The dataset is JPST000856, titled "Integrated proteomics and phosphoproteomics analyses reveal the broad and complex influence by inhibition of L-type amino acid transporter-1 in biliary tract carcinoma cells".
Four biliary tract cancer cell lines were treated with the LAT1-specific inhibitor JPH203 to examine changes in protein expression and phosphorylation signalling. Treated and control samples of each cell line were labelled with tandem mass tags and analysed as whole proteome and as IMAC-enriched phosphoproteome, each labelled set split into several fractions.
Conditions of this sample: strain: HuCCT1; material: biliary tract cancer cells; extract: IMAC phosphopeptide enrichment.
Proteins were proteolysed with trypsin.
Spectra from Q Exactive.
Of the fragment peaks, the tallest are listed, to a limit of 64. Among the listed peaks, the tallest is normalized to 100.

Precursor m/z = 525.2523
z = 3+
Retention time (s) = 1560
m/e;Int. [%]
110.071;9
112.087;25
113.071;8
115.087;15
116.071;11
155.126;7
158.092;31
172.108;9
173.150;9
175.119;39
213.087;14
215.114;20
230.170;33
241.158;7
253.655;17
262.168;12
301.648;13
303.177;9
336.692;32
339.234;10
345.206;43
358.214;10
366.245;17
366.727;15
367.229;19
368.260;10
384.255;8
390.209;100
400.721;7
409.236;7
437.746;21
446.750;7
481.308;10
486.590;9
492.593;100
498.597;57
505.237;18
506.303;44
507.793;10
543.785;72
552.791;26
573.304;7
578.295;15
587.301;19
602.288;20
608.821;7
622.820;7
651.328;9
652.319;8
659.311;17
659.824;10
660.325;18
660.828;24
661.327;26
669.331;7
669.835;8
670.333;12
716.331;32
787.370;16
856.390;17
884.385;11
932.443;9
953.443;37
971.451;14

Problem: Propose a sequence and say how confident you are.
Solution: [+229.1629]-HRPS[+79.9663]AGGPDSAGR (99%)

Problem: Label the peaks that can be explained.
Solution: {"110.07": "H immonium", "112.09": "R-NH3 immonium", "158.09": "y1-NH3", "175.12": "y1", "213.09": "internal PD", "215.11": "y2-NH3", "230.17": "intact tag", "253.66": "b2-NH3++", "262.17": "b2++", "301.65": "y6++", "303.18": "y3", "339.23": "a1", "345.21": "b4-H3PO4++", "367.23": "b1", "390.21": "y4", "409.24": "b6-H3PO4++", "437.75": "b7-H3PO4++", "492.59": "p-H3PO4+++", "505.24": "y5", "506.30": "b2-NH3", "543.79": "b9-H3PO4++", "587.30": "b10-H3PO4++", "602.29": "y6", "622.82": "b11-H3PO4++", "651.33": "b12-H3PO4++", "659.31": "y7", "716.33": "y8", "787.37": "p++", "856.39": "y10-H3PO4", "953.44": "y11-H3PO4"}

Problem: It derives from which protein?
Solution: 1-phosphatidylinositol 4,5-bisphosphate phosphodiesterase beta-3 (PLCB3, Q01970), residues 471 to 483.

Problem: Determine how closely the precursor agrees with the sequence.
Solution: The calculated m/z is 525.2526, so the error is -0.7 ppm.

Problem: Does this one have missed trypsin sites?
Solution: No, none.

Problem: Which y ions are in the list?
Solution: y1, y3, y4, y5, y6, y7 and y8.